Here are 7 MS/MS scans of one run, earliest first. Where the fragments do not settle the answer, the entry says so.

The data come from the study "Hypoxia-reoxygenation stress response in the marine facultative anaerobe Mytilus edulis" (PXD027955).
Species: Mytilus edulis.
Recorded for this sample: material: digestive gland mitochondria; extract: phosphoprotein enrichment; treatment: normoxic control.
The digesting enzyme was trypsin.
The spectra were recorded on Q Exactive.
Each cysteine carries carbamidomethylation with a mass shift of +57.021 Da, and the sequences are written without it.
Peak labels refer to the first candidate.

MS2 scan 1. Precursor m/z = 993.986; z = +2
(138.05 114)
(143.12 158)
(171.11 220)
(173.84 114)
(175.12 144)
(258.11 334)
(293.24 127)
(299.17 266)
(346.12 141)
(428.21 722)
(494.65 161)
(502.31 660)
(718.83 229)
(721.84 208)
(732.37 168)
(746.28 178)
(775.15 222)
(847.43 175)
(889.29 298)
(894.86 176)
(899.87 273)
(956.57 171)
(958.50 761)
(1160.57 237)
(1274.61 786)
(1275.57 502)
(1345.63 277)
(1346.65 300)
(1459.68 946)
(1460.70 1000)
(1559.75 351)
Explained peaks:
143.12,a2
171.11,b2
175.12,y1
258.11,internal QE
299.17,b3
428.21,b4
502.31,y4
721.84,y13-NH3^2
958.50,y8
1160.57,y10
1274.61,y11
1345.63,y12
1459.68,y13
1460.70,y13+i
Shortlist:
#1 AVQEVNANSDNLNDAQKR picked at isotope +1 (firm, 99%)

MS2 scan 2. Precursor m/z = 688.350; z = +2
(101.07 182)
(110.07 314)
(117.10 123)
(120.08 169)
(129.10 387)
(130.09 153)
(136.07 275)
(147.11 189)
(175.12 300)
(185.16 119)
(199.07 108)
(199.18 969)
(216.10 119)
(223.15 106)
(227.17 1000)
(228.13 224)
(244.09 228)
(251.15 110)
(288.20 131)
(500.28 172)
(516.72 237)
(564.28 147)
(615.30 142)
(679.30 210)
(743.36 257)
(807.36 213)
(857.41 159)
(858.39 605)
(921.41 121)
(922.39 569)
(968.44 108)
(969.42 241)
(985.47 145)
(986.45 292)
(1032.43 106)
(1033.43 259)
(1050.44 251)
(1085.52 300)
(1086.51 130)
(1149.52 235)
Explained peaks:
101.07,immonium Q
175.12,y1
199.18,a2
216.10,internal QN[Deamidated]-CO
227.17,b2
228.13,internal VQ
244.09,internal QN[Deamidated]
288.20,y2
500.28,y4-CH4SO
516.72,y8-H2O^2
564.28,y4
615.30,y5-CH4SO
679.30,y5
743.36,y6-CH4SO
807.36,y6
858.39,y7-CH4SO
922.39,y7
986.45,y8-CH4SO
1032.43,y8-H2O
1033.43,y8-NH3
1050.44,y8
1085.52,y9-CH4SO
1149.52,y9
Shortlist:
#1 LLVQN[Deamidated]QDEM[Oxidation]LR (good, 90%)
#2 LLVQ[Deamidated]NQDEM[Oxidation]LR (speculative, 10%)
The fragments leave the site open.

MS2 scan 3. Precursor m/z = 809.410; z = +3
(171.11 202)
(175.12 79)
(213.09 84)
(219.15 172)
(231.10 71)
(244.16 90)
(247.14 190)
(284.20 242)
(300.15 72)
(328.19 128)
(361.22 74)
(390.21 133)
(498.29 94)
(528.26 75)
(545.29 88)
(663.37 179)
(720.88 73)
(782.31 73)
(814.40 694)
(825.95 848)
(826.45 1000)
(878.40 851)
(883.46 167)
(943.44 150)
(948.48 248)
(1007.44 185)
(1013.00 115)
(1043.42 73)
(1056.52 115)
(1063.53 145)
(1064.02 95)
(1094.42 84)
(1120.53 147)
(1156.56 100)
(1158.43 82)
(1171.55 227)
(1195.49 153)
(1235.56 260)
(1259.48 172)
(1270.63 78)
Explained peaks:
171.11,b2
175.12,y1
300.15,b3
328.19,internal IDV
390.21,y3
663.37,y12^2
720.88,y13^2
825.95,y15^2
826.45,y15^2+i
883.46,y16^2
Shortlist:
#1 LGETEEDPIDVVQGAPIRDQSR picked at isotope +2 (good, 90%)

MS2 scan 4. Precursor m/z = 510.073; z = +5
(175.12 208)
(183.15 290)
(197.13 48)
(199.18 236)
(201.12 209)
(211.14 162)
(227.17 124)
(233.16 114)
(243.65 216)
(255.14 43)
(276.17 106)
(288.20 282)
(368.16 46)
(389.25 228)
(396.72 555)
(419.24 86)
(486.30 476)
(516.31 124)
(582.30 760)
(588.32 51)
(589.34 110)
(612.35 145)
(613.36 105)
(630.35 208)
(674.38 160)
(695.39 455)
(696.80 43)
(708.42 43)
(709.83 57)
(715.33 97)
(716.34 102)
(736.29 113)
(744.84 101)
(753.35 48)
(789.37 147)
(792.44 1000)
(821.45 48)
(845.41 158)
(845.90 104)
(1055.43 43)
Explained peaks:
175.12,y1
233.16,a2
243.65,y4^2
276.17,y2
389.25,y3
486.30,y4
612.35,y6-H2O
630.35,y6
709.83,b12^2
744.84,b13-NH3^2
753.35,b13^2
845.41,b15^2
1055.43,b9
Shortlist:
#1 IFDSGNHM[Oxidation]HLIHSLALLGSPLTR picked at isotope +1 (good, 85%)

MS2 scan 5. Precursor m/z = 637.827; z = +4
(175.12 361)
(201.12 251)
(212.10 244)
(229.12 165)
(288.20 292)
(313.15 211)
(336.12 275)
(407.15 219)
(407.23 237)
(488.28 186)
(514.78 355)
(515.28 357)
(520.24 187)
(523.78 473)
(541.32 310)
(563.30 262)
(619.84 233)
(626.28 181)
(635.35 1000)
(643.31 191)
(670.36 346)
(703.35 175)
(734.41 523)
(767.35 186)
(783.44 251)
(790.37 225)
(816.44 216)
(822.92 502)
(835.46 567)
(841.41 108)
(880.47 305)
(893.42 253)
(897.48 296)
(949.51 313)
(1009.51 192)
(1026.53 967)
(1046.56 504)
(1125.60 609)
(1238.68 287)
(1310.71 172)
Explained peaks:
175.12,y1
201.12,b2
229.12,internal VE
336.12,internal GDY
407.15,internal GDYA
541.32,y4
563.30,y9^2
619.84,y10^2
626.28,b7-NH3
643.31,b7
670.36,y5
783.44,y6
790.37,b8
822.92,y14^2
880.47,y7-NH3
897.48,y7
1009.51,y8-NH3
1026.53,y8
1125.60,y9
1238.68,y10
Shortlist:
#1 LSAAEGNFLGDYALVENLEHTKR picked at isotope +1 (firm, 99%)

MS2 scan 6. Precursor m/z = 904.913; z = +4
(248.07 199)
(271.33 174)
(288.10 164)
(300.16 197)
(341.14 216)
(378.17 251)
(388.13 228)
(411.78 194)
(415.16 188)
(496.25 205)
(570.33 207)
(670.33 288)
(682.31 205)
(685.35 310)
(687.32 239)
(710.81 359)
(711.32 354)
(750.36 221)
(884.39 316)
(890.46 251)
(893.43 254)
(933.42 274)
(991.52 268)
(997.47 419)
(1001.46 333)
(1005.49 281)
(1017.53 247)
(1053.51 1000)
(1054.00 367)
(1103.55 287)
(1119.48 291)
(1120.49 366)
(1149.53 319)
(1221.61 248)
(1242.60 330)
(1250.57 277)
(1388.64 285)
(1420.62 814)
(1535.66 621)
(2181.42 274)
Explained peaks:
378.17,b3
415.16,internal DANN
496.25,y3
570.33,internal PPLYV
682.31,y11^2
710.81,y12^2
933.42,y7
1119.48,y9
1120.49,y9+i
1420.62,y12
1535.66,y13
Shortlist:
#1 VYDANNIEEGDKYPPLYVDGPFGEGHQDWYK picked at isotope +1 (tentative, 45%)
#2 VYDAN[Deamidated]NIEEGDKYPPLYVDGPFGEGHQDWYK (speculative, 10%)
#3 VYDANN[Deamidated]IEEGDKYPPLYVDGPFGEGHQDWYK (speculative, 5%)
Deamidation and a 13C precursor both add about 1 Da.

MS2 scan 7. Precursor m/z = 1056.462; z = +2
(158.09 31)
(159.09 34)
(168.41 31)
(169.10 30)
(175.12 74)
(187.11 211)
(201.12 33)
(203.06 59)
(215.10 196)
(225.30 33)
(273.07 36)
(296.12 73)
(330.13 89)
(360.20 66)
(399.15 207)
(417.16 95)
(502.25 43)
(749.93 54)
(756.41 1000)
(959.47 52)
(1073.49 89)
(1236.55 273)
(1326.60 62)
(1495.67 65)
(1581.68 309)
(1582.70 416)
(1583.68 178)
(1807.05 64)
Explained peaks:
158.09,y1-NH3
159.09,immonium W
175.12,y1
187.11,a2
201.12,internal SI
203.06,internal DS
215.10,b2
330.13,b3
360.20,y3
399.15,b4-H2O
417.16,b4
756.41,y6
1073.49,y9
1236.55,y10
1581.68,y13
Shortlist:
#1 DVDSISEEYDSDPWLNAR picked at isotope +1 (firm, 99%)